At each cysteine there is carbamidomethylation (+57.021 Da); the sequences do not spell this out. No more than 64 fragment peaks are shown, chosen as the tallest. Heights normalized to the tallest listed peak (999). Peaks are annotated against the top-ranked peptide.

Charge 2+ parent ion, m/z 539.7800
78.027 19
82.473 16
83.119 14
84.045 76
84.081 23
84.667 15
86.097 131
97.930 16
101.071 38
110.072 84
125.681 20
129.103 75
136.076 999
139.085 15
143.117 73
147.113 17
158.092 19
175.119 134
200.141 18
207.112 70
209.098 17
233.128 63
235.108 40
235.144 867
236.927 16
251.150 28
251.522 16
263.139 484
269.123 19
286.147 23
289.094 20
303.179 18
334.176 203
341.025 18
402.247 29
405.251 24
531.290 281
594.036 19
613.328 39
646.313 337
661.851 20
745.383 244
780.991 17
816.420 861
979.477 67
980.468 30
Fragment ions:
175.119,y1 +R
303.179,y2 +Q
402.247,y3 +V
531.290,y4 +E
646.313,y5 +D
745.383,y6 +V
816.420,y7 +A
979.477,y8 +Y
263.139,b2 +VY
334.176,b3 +A
158.092,y1-17
286.147,y2-17
235.144,a2
207.112,int YA-28
235.108,int YA
84.045,E-18 immonium
101.071,Q immonium
136.076,Y immonium
Rank 1: VYAVDEVQR, probability 0.99
Modifications: none
Monoisotopic mass: 1077.5455 Da
Bonds covered: 8 of 8
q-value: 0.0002
Species: Nematostella vectensis
Measured neutral mass: 1077.545 Da
Order not shown by the fragments: none

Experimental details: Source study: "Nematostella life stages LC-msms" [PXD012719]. Sample: Nematostella vectensis. Enzyme: trypsin. MS instrument: Q Exactive. Fragment m/z values are singly charged equivalents where a charge could be assigned, and as recorded otherwise.